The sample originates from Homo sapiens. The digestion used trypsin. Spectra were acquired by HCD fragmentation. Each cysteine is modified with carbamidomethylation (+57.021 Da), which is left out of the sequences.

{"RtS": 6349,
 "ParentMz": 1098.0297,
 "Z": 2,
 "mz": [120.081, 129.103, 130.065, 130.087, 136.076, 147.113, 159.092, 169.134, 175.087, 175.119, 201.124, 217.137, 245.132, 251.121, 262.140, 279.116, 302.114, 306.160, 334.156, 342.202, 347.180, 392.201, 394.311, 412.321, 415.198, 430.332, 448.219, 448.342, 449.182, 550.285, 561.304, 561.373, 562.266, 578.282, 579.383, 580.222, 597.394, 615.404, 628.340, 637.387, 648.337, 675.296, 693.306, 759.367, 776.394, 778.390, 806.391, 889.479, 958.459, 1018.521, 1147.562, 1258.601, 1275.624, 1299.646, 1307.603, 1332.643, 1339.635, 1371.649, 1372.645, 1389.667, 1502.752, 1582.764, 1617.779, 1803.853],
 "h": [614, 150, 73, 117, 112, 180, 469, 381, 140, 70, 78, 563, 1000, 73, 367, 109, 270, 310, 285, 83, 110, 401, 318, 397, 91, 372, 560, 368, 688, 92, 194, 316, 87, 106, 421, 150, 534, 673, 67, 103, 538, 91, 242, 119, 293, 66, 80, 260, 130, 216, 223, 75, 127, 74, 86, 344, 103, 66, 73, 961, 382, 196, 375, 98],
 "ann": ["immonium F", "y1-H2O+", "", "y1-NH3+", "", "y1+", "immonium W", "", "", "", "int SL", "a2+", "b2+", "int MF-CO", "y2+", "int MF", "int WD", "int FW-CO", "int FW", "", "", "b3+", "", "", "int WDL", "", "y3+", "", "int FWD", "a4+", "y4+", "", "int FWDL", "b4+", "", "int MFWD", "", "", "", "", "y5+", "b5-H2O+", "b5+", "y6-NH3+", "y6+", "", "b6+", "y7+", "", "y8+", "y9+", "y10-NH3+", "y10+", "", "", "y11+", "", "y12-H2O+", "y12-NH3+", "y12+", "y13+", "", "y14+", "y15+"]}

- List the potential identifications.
  LMFWDLGGQEELQSLWDK (near certain)